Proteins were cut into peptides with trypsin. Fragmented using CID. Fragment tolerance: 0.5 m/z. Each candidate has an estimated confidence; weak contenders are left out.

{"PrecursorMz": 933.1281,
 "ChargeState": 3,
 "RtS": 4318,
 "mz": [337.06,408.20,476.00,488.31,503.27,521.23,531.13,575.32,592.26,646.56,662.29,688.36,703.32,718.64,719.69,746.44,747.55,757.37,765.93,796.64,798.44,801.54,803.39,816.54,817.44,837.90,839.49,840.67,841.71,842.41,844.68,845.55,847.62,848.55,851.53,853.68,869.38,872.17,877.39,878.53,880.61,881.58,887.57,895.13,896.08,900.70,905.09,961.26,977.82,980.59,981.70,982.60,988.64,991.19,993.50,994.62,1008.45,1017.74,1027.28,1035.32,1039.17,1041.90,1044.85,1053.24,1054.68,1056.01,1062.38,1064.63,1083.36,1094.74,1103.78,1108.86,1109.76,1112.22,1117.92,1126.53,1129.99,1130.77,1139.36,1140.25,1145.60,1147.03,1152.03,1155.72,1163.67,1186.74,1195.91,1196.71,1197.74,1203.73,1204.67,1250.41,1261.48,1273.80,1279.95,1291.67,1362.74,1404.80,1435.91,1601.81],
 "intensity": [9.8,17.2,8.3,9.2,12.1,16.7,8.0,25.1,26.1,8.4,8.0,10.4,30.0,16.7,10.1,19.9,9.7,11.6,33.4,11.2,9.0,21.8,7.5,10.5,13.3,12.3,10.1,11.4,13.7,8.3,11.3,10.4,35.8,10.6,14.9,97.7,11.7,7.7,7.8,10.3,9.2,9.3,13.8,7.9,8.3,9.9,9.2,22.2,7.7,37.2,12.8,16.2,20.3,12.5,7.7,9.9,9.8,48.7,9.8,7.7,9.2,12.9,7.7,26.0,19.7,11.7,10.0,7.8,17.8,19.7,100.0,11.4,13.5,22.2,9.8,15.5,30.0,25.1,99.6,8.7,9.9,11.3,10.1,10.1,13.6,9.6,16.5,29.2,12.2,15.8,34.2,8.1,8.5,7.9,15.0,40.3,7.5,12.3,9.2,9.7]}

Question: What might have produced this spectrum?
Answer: (pyro)-QQPALATALC(cam)SHTPAASEYELSLDLK
Reliability: secure, 99%
Runners-up: none close

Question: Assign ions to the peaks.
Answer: 1103.78 (y20(2+)), 1139.36 (y21(2+)), 853.68 (y24(3+)), 1017.74 (y18(2+)), 980.59 (y8), 765.93 (b15(2+)), 1196.71 (y10), 592.26 (b6), 1053.24 (y19(2+)), 575.32 (y5), 961.26 (y17(2+)), 1112.22 (b21(2+)), 801.54 (b16(2+)), 746.44 (b8-H2O), 408.20 (b4), 718.64 (y13(2+)), 521.23 (b5), 1195.91 (y22(2+)), 1279.95 (y24(2+)), 1109.76 (y9), 817.44 (y7), 981.70 (y8 13C), 991.19 (b19(2+)), 837.90 (y15(2+)), 1197.74 (y10 13C), 503.27 (b5-H2O), 688.36 (y6), 1155.72 (b22(2+)), 337.06 (b3), 1601.81 (b16), 747.55 (b8-H2O 13C), 1435.91 (y13), 488.31 (y4), 1261.48 (b12), 877.39 (b9), 872.17 (y16-H2O(2+)), 1362.74 (b13)

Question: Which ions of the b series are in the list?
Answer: b3, b4, b5, b6, b9, b12, b13, b15, b16, b19, b21 and b22.

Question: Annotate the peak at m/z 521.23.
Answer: m/z 521.23 = b5; the first 5 residues (QQPAL), charge 1+.

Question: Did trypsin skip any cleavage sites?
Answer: No, none.

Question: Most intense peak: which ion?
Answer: The peak at m/z 1103.78 is the ion y20(2+), which here means the last 20 residues (TALCSHTPAASEYELSLDLK), charge 2+.